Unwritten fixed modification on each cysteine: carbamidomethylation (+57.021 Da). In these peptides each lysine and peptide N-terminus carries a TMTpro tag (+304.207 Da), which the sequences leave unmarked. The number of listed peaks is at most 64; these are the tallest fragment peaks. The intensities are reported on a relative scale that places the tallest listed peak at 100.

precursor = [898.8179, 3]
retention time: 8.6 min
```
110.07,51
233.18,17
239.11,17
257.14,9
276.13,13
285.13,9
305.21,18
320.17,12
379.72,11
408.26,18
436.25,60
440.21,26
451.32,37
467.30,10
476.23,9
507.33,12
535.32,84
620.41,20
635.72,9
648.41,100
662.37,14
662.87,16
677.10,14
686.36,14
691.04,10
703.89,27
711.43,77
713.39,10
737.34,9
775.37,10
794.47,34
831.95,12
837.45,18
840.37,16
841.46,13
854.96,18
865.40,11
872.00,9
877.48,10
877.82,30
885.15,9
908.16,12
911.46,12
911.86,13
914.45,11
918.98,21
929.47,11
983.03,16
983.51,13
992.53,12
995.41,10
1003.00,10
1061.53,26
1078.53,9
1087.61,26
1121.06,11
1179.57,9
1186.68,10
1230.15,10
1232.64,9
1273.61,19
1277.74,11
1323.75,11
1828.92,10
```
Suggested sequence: MVIPGGIDVHTHFQM(ox)PYK (confident)
PTMs: oxidation on M15; Formula: C111[13C]14H194N26[15N]4O31S2; Calculated monoisotopic mass: 2693.4319 Da; Share of listed intensity explained: 65%; Bonds covered: 10 of 17; Protein match: Dihydropyrimidinase-related protein 3 (DPYSL3, Q14195); Observed mass: 2693.432 Da; Order taken from the database: P4-D8, T11-F13, P16-Y17
Annotation: 110.07 is immonium H | 239.11 is int HT | 257.14 is int HF-CO | 276.13 is int FQ | 285.13 is int HF | 305.21 is intact tag | 408.26 is a1+ | 436.25 is b1+ | 440.21 is int PGGID | 451.32 is y1+ | 507.33 is a2+ | 535.32 is b2+ | 620.41 is a3+ | 648.41 is b3+ | 662.37 is b10++ | 662.87 is b10++ 13C | 686.36 is y8++ | 703.89 is b11-H2O++ | 711.43 is y3+ | 794.47 is y4-CH4SO+ | 854.96 is b13++ | 877.48 is parent-CH4SO+++ | 877.82 is parent-CH4SO+++ 13C | 918.98 is b14++ | 983.51 is b15-H2O++ | 1087.61 is b8+ | 1186.68 is b9+ | 1323.75 is b10+

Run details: The sample was sourced from Homo sapiens. Protease: trypsin. How were the spectra acquired? On Orbitrap Astral, using HCD.